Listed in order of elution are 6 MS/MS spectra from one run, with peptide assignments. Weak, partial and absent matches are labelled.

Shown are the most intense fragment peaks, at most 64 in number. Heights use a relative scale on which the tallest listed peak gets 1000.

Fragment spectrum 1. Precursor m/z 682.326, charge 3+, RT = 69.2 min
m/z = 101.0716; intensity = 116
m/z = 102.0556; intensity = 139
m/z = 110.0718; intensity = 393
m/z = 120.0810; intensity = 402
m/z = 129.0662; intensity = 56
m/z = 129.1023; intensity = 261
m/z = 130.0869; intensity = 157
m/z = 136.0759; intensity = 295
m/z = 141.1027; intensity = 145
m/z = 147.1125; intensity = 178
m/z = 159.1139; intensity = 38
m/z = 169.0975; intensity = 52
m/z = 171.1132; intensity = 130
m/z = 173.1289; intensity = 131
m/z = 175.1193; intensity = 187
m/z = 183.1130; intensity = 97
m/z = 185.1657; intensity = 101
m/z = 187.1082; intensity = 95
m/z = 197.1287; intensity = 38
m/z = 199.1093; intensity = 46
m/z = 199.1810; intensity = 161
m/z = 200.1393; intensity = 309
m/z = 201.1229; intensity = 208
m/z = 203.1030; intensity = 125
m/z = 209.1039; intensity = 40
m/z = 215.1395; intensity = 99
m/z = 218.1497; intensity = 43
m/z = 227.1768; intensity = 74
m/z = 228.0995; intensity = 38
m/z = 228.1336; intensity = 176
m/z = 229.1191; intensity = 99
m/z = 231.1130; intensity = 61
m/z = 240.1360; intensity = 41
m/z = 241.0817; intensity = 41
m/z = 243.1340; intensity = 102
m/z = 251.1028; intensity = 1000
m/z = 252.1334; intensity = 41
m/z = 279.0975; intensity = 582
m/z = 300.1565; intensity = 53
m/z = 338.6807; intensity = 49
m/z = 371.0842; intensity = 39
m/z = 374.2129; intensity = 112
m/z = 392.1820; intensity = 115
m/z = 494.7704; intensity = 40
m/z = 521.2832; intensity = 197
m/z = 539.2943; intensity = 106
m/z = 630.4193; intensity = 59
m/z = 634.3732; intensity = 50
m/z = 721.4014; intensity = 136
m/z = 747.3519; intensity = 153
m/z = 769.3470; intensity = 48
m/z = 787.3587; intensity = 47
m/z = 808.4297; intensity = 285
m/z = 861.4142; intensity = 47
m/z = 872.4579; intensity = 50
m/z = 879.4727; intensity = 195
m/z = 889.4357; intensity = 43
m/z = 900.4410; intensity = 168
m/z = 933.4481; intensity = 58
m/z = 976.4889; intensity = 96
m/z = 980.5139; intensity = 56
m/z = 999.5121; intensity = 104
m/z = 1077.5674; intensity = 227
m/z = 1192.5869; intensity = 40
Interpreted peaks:
101.07 → imm Q
120.08 → imm F
136.08 → imm Y
171.11 → internal PT-CO
173.13 → internal LS-CO
175.12 → y1+
183.11 → internal LS-H2O
199.11 → internal PT
201.12 → internal LS
251.10 → a2+
279.10 → b2+
374.21 → y3+
392.18 → b3+
521.28 → y4+
539.29 → y10++
634.37 → y5+
721.40 → y6+
808.43 → y7+
879.47 → y8+
980.51 → y9+
1077.57 → y10+
Candidates, best first:
- DYLSSATDNPTASSLFAQR with an M+1 precursor, 0.90
Modifications: none
Elemental formula: C87H134N24O33
Matched intensity: 53%
Residues the ladder does not order: D1-Y2, S4-N9, A17-Q18

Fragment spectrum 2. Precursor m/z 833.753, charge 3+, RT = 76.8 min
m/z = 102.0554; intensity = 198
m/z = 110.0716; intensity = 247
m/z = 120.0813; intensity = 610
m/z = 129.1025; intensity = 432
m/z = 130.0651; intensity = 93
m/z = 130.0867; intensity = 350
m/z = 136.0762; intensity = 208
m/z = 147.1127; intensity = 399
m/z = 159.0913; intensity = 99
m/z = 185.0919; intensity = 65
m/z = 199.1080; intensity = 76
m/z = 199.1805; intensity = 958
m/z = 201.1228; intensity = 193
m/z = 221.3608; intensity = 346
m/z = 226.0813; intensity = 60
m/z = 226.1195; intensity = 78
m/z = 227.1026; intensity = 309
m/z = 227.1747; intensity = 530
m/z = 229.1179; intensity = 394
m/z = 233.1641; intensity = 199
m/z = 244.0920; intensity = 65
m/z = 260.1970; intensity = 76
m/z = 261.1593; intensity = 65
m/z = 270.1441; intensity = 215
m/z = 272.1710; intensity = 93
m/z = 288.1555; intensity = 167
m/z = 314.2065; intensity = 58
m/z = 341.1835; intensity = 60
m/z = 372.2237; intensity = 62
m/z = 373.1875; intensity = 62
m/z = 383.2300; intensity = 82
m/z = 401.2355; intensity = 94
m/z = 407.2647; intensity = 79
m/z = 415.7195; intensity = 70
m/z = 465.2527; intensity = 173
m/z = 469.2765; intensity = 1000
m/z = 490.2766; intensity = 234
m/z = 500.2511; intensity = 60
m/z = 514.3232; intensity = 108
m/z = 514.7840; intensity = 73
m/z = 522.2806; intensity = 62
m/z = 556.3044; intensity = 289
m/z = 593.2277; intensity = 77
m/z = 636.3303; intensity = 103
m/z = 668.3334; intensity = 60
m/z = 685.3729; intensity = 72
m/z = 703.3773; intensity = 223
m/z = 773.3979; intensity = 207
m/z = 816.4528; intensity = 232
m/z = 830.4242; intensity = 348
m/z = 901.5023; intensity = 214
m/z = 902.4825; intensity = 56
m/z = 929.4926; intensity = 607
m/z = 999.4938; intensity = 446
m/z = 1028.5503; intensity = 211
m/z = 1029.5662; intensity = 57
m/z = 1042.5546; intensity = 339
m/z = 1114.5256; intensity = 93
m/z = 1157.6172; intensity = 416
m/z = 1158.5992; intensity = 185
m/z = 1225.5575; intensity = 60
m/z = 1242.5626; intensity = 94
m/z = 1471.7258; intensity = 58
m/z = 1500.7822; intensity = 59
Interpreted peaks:
102.06 → imm E
110.07 → imm H
120.08 → imm F
129.10 → y1-H2O+
130.09 → y1-NH3+
136.08 → imm Y
147.11 → y1+
159.09 → imm W
260.20 → y2+
407.26 → y3+
415.72 → b7++
465.25 → b8++
490.28 → b4+
500.25 → y8++
514.78 → b9++
593.23 → internal PEHND
636.33 → y5+
773.40 → b6+
830.42 → b7+
901.50 → a8+
929.49 → b8+
999.49 → y8+
1028.55 → b9+
1157.62 → b10+
1225.56 → y10-NH3+
1242.56 → y10+
Candidates, best first:
- GRLYPWGVVEVENPEHNDFLK with an M+1 precursor, 0.75
- GRLYPWGVVEVEN(deam)PEHNDFLK, 0.15
A deamidated peptide is hard to tell from a heavier isotope of the unmodified one.

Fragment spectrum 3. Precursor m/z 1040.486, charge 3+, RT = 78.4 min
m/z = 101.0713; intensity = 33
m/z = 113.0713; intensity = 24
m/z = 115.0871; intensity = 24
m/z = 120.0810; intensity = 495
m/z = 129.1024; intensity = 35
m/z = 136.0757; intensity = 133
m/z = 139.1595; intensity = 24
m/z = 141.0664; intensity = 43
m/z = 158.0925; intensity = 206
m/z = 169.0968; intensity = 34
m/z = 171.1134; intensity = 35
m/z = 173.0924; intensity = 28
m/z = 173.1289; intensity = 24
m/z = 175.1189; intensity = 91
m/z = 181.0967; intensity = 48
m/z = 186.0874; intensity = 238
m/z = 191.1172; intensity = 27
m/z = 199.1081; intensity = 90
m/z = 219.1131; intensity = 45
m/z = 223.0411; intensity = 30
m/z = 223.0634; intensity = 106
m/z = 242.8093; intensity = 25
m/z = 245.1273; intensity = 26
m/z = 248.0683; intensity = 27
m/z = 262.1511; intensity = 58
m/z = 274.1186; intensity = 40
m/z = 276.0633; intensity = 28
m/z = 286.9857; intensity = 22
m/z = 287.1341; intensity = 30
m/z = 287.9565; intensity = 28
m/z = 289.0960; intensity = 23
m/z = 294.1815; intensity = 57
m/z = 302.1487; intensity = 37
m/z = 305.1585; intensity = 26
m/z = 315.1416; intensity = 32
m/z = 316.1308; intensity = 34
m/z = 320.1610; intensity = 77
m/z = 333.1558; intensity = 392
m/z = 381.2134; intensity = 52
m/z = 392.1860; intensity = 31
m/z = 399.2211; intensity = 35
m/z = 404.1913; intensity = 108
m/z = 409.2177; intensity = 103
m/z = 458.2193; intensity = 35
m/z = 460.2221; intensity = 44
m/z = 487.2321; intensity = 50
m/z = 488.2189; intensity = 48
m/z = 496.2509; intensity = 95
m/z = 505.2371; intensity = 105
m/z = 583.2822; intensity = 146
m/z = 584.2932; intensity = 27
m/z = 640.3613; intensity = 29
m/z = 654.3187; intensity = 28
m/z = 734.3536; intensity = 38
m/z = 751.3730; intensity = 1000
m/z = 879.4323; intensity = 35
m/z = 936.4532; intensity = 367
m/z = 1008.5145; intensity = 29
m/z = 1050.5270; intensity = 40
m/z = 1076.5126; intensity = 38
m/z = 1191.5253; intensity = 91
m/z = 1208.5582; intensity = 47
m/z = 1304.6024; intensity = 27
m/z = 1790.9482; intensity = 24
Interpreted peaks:
101.07 → imm Q
120.08 → imm F
136.08 → imm Y
158.09 → a2+
169.10 → internal PA
171.11 → internal TP-CO
173.09 → internal AT
175.12 → y1+
181.10 → internal TP-H2O
186.09 → b2+
191.12 → internal AF-CO
199.11 → internal TP
219.11 → internal AF
245.13 → y2-NH3+
248.07 → internal SC(cam)
262.15 → y2+
276.06 → internal C(cam)D
302.15 → internal FAT-H2O
305.16 → a3+
315.14 → b3-H2O+
316.13 → b3-NH3+
320.16 → internal FAT
333.16 → b3+
399.22 → internal PTIS
404.19 → b4+
409.22 → y3+
487.23 → b5-H2O+
488.22 → b5-NH3+
496.25 → y4+
505.24 → b5+
583.28 → y5+
640.36 → internal PTISLQ
654.32 → y6+
734.35 → y7-NH3+
751.37 → y7+
879.43 → y8+
936.45 → y9+
1076.51 → y10-NH3+
1208.56 → y11+
Candidates, best first:
- NAFATPTISLQESC(cam)DYLDR(cit)GQPASSFSR, 0.75
- NAFATPTISLQESC(cam)DYLDRGQPASSFSR with an M+1 precursor, 0.15
- NAFATPTISLQESC(cam)DYLDRGQ(deam)PASSFSR, 0.05

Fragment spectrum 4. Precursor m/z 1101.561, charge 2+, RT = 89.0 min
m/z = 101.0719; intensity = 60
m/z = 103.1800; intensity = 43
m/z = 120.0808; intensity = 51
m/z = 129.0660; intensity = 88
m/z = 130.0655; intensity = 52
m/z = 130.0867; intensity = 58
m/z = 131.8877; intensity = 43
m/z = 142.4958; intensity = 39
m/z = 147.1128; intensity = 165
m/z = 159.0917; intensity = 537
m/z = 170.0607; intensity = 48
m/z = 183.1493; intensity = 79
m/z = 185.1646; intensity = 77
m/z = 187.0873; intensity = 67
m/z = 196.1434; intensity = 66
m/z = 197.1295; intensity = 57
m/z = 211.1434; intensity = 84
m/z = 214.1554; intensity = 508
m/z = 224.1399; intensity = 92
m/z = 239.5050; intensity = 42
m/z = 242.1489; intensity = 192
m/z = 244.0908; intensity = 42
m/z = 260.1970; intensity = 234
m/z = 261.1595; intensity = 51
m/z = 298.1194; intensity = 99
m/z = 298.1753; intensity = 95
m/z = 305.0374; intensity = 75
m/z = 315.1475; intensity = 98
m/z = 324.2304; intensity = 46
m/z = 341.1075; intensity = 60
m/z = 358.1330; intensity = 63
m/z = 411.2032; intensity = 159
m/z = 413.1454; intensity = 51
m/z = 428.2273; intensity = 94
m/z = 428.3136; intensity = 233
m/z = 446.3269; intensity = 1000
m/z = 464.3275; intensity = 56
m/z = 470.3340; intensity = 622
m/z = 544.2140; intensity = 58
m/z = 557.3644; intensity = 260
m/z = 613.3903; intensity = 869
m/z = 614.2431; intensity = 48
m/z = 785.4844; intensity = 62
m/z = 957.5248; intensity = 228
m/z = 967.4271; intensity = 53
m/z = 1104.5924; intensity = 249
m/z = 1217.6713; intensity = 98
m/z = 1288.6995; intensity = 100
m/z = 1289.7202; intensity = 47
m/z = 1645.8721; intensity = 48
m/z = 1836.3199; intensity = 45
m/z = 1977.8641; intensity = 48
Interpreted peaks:
101.07 → a1+
120.08 → imm F
130.09 → y1-NH3+
147.11 → y1+
159.09 → imm W
183.15 → internal PL-CO
211.14 → internal PL
214.16 → a2+
224.14 → b2-H2O+
242.15 → b2+
244.09 → internal QD
260.20 → y2+
261.16 → internal LF
298.18 → internal SPL
315.15 → internal WQ
324.23 → internal PLL
411.20 → b3-NH3+
428.23 → b3+
470.33 → y4+
557.36 → y5+
785.48 → y7+
957.52 → y9+
967.43 → b8-H2O+
1104.59 → y10+
1217.67 → y11+
1288.70 → y12+
Candidates, best first:
- QIWQDN(deam)QALFGDEVSPLLK, 0.40
- QIWQDNQ(deam)ALFGDEVSPLLK, 0.25
- QIWQ(deam)DNQALFGDEVSPLLK, 0.20
- QIWQDNQALFGDEVSPLLK with an M+1 precursor, 0.10

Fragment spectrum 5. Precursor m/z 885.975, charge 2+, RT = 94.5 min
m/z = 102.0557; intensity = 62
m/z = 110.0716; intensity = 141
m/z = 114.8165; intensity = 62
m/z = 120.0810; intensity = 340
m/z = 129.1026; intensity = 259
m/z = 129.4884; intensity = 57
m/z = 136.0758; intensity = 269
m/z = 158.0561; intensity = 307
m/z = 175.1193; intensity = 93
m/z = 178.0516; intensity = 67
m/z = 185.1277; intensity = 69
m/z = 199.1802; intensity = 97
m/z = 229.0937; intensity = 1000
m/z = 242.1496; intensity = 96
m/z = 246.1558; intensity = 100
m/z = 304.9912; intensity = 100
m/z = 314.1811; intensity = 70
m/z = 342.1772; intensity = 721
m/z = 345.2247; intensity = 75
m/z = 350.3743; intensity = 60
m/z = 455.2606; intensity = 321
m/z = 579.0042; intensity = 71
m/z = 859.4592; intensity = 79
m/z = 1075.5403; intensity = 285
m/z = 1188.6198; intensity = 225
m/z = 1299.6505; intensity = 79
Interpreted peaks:
158.06 → b1+
175.12 → y1+
185.13 → internal AL
229.09 → b2+
242.15 → internal LQ
246.16 → y2+
314.18 → a3+
342.18 → b3+
345.22 → y3+
455.26 → b4+
859.46 → y8+
1075.54 → y10+
1188.62 → y11+
1299.65 → y12-NH3+
Candidates, best first:
- (carb)-NALLQLTDSQIADVAR, 0.99
Modifications: carbamylation on the N-terminus
Elemental formula: C74H127N23O27
Matched intensity: 69%
Residues the ladder does not order: T7-D8, S9-D13

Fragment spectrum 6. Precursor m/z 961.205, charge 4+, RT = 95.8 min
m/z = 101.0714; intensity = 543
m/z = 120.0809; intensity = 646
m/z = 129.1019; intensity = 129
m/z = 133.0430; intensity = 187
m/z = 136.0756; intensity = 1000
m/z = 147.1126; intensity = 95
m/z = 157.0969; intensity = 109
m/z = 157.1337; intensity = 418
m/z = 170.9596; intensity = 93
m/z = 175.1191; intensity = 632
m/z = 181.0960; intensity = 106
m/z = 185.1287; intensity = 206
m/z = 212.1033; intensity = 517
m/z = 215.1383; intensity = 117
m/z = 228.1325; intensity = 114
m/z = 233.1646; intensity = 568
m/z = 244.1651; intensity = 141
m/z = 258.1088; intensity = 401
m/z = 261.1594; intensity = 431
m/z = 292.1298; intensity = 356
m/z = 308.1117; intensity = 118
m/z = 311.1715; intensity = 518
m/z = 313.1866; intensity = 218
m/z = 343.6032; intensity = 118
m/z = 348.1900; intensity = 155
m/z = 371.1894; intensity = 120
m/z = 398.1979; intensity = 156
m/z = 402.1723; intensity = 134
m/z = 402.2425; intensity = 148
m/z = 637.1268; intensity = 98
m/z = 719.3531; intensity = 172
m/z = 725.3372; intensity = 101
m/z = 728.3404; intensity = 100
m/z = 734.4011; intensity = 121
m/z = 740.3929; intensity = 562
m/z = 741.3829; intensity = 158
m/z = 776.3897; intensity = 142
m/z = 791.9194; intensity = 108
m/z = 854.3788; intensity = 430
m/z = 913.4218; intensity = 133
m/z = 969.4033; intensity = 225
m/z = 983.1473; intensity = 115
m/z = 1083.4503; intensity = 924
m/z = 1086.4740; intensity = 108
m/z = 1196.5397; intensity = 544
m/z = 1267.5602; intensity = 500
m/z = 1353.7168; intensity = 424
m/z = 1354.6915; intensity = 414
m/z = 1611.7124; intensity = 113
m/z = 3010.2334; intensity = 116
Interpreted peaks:
101.07 → imm Q
133.04 → imm C(cam)
136.08 → imm Y
157.13 → a2+
175.12 → y1+
185.13 → b2+
215.14 → internal IT
228.13 → internal IN
258.11 → internal QE
292.13 → internal QY
313.19 → b3+
371.19 → internal LEQ
402.24 → y3+
719.35 → b12-H2O++
725.34 → y5+
728.34 → b12++
776.39 → b13-NH3++
854.38 → y6+
969.40 → y7+
1083.45 → y8+
1196.54 → y9+
1267.56 → y10+
1611.71 → y13+
Candidates, best first:
- LAQEPC(cam)YHEIITLEQYQLC(cam)ALAINDEC(cam)YQVR with an M+1 precursor, 0.65
- LAQEPC(cam)YHEIITLEQ(deam)YQLC(cam)ALAINDEC(cam)YQVR, 0.10
- LAQEPC(cam)YHEIITLEQYQ(deam)LC(cam)ALAINDEC(cam)YQVR, 0.10

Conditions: The sample was obtained from Homo sapiens. Sample details: material: colon tissue; method: LC-MS/MS, Q Exactive HF. Cleavage enzyme: trypsin. The method of fragmentation was HCD.